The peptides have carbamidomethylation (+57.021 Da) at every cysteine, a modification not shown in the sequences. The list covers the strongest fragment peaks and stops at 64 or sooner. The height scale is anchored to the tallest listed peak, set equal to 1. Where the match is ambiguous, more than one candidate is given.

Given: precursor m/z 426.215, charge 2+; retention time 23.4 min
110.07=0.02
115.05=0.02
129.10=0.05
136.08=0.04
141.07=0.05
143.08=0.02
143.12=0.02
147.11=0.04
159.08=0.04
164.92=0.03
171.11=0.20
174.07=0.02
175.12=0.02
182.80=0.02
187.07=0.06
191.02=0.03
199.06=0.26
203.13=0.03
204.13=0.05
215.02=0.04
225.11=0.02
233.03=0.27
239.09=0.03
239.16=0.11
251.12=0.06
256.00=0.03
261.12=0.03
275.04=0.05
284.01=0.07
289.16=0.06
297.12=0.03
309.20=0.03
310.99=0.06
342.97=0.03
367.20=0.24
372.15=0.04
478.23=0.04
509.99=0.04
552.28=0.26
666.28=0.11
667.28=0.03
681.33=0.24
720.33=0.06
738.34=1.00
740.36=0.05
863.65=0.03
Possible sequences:
* IGEGQYGK, probability 99%
Mods: none
Protein match: Mitogen-activated protein kinase kinase kinase 4 (MAP3K4, Q9Y6R4)
Residues the ladder does not order: G4-Q5
Peak assignments:
| m/z | ion |
|---|---|
| 129.10 | y1-H2O |
| 136.08 | immonium Y |
| 143.12 | a2 |
| 147.11 | y1 |
| 159.08 | int. GE-CO |
| 171.11 | b2 |
| 187.07 | int. GE |
| 204.13 | y2 |
| 367.20 | y3 |
| 372.15 | int. GEGQ |
| 478.23 | y4-NH3 |
| 552.28 | y5 |
| 681.33 | y6 |
| 720.33 | y7-H2O |
| 738.34 | y7 |

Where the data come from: Biological source: Homo sapiens. Protease: trypsin. Fragmentation was carried out by HCD.